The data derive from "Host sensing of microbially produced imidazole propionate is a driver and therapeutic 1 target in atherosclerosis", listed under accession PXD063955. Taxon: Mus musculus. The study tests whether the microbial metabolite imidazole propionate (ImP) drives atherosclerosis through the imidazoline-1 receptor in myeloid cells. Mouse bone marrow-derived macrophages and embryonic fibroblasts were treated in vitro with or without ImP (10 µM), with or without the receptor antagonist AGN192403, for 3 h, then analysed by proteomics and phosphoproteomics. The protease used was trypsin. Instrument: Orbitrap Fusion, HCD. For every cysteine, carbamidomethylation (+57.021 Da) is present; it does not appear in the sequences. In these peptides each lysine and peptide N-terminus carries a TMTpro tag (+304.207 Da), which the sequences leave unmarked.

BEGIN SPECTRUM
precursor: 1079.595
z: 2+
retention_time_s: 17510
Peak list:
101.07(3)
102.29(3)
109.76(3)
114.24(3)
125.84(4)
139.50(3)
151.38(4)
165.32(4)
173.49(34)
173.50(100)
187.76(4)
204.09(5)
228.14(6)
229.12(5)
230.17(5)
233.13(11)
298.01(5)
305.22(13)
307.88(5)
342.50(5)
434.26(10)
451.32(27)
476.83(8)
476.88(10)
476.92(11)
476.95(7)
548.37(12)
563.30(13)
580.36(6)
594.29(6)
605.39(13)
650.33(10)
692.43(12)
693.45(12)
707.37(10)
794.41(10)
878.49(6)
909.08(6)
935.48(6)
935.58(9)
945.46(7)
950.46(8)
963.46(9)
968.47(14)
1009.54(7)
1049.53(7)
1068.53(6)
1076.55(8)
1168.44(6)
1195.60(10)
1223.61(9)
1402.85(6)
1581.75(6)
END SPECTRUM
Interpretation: EESPESLFLELEK
Match probability: 0.99
Modifications: only the fixed ones
Elemental formula: C85[13C]14H158N16[15N]4O32
Theoretical neutral mass: 2157.1702 Da
Explained intensity: 25%
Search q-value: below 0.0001
Neutral mass: 2157.175 Da
Peaks accounted for: y1 451.32, y2 580.36, y3 693.45, y5 935.58, b1 434.26, b2 563.30, b3 650.33, b6 963.46, b7 1076.55, b8 1223.61, b6-18 945.46, whole tag 305.22